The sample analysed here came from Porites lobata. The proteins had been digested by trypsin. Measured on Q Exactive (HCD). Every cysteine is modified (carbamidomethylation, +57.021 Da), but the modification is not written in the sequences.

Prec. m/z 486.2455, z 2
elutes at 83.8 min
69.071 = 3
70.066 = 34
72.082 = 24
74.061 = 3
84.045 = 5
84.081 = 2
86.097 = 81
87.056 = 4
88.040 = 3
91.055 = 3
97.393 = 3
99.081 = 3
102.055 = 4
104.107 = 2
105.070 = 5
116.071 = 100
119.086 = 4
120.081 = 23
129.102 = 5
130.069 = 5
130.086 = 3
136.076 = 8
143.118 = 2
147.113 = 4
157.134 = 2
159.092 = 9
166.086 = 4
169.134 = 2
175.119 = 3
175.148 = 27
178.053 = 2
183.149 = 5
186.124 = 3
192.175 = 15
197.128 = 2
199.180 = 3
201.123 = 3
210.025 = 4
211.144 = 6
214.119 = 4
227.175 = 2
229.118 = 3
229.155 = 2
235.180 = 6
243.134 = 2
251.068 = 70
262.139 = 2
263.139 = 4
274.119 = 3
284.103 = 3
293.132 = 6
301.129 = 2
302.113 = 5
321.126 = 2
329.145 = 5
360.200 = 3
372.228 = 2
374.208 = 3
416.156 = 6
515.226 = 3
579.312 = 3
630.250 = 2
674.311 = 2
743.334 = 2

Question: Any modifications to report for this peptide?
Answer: No, there is none to report.

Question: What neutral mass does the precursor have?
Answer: In daltons, 970.476, from (m/z − 1.00728) × 2.

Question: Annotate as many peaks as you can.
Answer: 70.066 -> immonium P, 72.082 -> immonium V, 86.097 -> immonium L/I, 87.056 -> immonium N, 88.040 -> a1, 116.071 -> y1, 159.092 -> immonium W, 186.124 -> int(NV-CO), 199.180 -> int(LI-CO), 201.123 -> int(DL-CO), 211.144 -> y2-H2O, 214.119 -> int(NV), 227.175 -> int(LI), 229.118 -> int(DL), 229.155 -> y2, 274.119 -> a2, 284.103 -> b2-H2O, 301.129 -> int(WN), 302.113 -> b2, 329.145 -> int(NVD), 416.156 -> b3, 515.226 -> b4, 630.250 -> b5, 743.334 -> b6

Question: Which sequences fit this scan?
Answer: DWNVDLIP
Confidence in the match: very strong, 98%

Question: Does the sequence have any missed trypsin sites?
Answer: None were missed.

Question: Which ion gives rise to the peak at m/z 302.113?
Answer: The annotation at m/z 302.113 is b2, which stands for the first 2 residues (DW), charge 1+.

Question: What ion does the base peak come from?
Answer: The m/z 116.071 peak is y1, meaning the last residue (P), charge 1+.

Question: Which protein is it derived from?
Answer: Rab GDP dissociation inhibitor (PLOB_00019207, A0ABN8RGQ6), residues 71 to 78.